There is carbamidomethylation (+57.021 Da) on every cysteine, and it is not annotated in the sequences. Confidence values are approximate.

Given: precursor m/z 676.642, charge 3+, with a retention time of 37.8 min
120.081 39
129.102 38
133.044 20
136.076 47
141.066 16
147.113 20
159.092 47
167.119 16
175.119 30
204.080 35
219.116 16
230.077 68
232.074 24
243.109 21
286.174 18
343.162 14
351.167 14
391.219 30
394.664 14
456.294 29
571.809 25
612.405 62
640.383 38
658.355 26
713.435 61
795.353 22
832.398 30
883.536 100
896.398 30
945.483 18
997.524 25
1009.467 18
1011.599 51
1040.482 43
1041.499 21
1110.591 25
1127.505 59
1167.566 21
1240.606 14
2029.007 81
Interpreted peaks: y1 +R 175.119 | y9 1040.482 | y10 +S 1127.505 | y11 +I 1240.606 | b2 +CA 232.074 | b7(2+) 394.664 | a1 133.044 | a2 204.080 | F immonium 120.081 | Y immonium 136.076
Peptide candidates:
  CAAQGYHISPSSSSLFCR, probability 75%
Neutral mass: 2026.904 Da

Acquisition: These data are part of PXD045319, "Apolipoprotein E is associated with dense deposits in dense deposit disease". Species sampled: Homo sapiens. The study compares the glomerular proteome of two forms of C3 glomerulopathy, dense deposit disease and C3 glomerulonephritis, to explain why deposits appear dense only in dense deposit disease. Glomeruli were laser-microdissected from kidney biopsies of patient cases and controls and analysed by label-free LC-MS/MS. Recorded for this sample: material: laser-microdissected glomeruli (FFPE kidney biopsy). Digestion was done with trypsin.